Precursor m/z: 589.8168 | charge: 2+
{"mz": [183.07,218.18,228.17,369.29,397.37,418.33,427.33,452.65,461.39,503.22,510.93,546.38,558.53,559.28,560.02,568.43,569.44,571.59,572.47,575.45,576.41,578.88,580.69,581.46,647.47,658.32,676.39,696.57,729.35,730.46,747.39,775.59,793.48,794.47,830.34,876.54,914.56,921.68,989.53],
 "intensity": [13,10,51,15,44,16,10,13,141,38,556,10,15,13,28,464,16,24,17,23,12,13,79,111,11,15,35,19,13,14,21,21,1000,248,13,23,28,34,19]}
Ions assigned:
m/z 397.37: y7++
m/z 461.39: y8++
m/z 510.93: y9++
m/z 775.59: y7-H2O
m/z 793.48: y7
m/z 794.47: y7 iso1
m/z 921.68: y8
Interpretation: [Carbamyl]-DVKPFMSIAK, high, 85% / something else, very low, 15%
Chemical formula: C53H87N13O15S
Monoisotopic mass: 1177.6165 Da
Mass error: +2.1 ppm
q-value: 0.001
Protein match: Benzaldehyde dehydrogenase YfmT (yfmT, O06478)
Position in protein: 370-379
Species: Bacillus subtilis
Stretches of unproven order: P4-K10

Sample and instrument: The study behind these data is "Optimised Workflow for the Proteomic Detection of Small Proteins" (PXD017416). Biological source: Bacillus subtilis subsp. subtilis str. 168. Experimental condition: strain: 168 trp+; material: cells; extract: Lys-C digest; method: LTQ Orbitrap Elite, CID. Peptide fragmentation: CID. Fragment masses are of low resolution, good to about 0.5 m/z.